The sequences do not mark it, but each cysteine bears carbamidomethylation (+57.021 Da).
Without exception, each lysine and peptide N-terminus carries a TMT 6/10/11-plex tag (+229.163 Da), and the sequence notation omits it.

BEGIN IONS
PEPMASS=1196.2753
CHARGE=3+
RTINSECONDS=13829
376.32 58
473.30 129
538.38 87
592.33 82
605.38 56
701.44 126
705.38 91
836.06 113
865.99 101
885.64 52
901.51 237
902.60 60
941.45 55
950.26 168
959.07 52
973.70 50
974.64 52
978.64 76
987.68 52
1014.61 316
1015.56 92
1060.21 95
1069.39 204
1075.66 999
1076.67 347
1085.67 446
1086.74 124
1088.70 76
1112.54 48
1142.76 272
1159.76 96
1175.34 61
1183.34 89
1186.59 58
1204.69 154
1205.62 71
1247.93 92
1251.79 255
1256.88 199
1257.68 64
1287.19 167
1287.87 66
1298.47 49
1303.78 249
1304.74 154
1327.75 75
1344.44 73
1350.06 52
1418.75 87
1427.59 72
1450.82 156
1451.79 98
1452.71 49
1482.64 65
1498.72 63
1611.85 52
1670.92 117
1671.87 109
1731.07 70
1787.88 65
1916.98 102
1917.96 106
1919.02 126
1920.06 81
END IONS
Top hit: SSPSLSILAGGQCNESVGYFVEPCIIESK
Certainty: high, 99%
Runners-up: -
Chemical formula: C151[13C]8H254N36[15N]2O51S2 | Calculated mass: 3585.8101 Da | Measured neutral mass: 3585.804 Da | Residues whose order the peaks leave open: S1-L5, S6-I7, G10-Q12, C13-E15, P23-I25, E27-K29
Peak annotations: 473.30 (a3), 538.38 (y7++), 592.33 (y3), 701.44 (b5), 705.38 (y4), 836.06 (y12++), 865.99 (b15++), 885.64 (y13++), 901.51 (b7), 902.60 (b7 M+1), 950.26 (b17-H2O++), 959.07 (b17++), 987.68 (b18++), 1014.61 (b8), 1015.56 (b8 M+1), 1060.21 (b19-H2O++), 1069.39 (b19++), 1075.66 (y7), 1076.67 (y7 M+1), 1085.67 (b9), 1086.74 (b9 M+1), 1142.76 (b10 or b20++), 1183.34 (b21-H2O++), 1204.69 (y8), 1205.62 (y8 M+1), 1247.93 (b22-H2O++), 1251.79 (y20++), 1256.88 (b22++), 1287.19 (y21++), 1303.78 (y9), 1304.74 (y9 M+1), 1327.75 (b12), 1450.82 (y10), 1451.79 (y10 M+1), 1670.92 (y12), 1671.87 (y12 M+1), 1731.07 (b15), 1916.98 (b17), 1917.96 (b17 M+1)

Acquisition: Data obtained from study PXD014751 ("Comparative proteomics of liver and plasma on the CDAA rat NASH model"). The sample analysed here came from Rattus norvegicus. The sample: strain: Han Wistar (RjHan:WI); time: 12 weeks on diet; diet: CDAA and CSAA animals mixed in one TMT plex. Peptides were produced with trypsin as the protease. Mass spectrometer Orbitrap Fusion Lumos, fragmentation CID. Fragments were measured at unit resolution, so match them within 0.5 m/z.